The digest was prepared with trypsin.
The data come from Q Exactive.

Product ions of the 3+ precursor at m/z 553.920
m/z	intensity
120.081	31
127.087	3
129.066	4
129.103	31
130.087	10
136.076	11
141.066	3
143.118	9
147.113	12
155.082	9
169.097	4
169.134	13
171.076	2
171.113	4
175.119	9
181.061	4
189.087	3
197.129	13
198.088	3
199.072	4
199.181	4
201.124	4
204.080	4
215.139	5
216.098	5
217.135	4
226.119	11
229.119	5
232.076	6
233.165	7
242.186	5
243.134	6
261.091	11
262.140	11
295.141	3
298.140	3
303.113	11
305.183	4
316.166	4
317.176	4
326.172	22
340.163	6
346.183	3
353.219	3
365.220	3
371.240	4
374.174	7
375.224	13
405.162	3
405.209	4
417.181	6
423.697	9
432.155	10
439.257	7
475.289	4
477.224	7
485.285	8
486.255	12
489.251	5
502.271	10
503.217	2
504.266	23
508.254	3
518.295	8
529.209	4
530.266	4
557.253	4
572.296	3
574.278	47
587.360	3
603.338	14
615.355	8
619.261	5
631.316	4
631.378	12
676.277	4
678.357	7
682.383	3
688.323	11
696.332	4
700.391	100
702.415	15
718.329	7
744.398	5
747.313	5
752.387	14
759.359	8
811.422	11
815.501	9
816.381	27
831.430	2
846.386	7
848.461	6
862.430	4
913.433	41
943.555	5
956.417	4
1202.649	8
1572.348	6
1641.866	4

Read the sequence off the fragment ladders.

With m/z 553.920 and charge 3+, the precursor has a neutral mass of 1658.738 Da.

y ions in order from the C-terminus, measured from water plus a proton (19.018):
y1 175.119: +156.101 = R
y3 346.183: +171.064 = a gap that may be G + N (this step gives no order)
y4 477.224: +131.041 = M
y5 574.278: +97.054 = P
y6 688.323: +114.045 = N
y7 759.359: +71.036 = A
y8 816.381: +57.022 = G
y9 913.433: +97.052 = P
Taking the last y ion from MH+ leaves 746.31 = a stretch of undetermined residues

Stepping through the b ions from the N-terminus, beginning from a proton (1.007):
b2 232.076: +231.069 = a gap that may be A + C(+57.02) (this step gives no order)
b3 303.113: +71.037 = A
b4 432.155: +129.042 = E
b5 529.209: +97.054 = P
b6 676.277: +147.068 = F
b7 747.313: +71.036 = A

Result: [gap 231.069]AEPFAPGANPM[gap 171.064]R, incomplete where a mass is shown.

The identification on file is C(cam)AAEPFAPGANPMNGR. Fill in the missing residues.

- C(cam)A: calculated 231.068, observed 231.069
- NG: calculated 171.064, observed 171.064
The whole peptide comes to 1658.729 Da, against 1658.738 measured.

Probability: 0.99
Annotated peaks:
ion	m/z
immonium F	120.081
y1	175.119
a2	204.080
internal APG	226.119
b2	232.076
internal AEP	298.140
b3	303.113
internal PFA	316.166
internal PGAN	340.163
y3	346.183
internal EPF	374.174
b4	432.155
y4	477.224
b5	529.209
y5-NH3	557.253
y5	574.278
b6	676.277
y6	688.323
b7	747.313
y7	759.359
y8	816.381
y9	913.433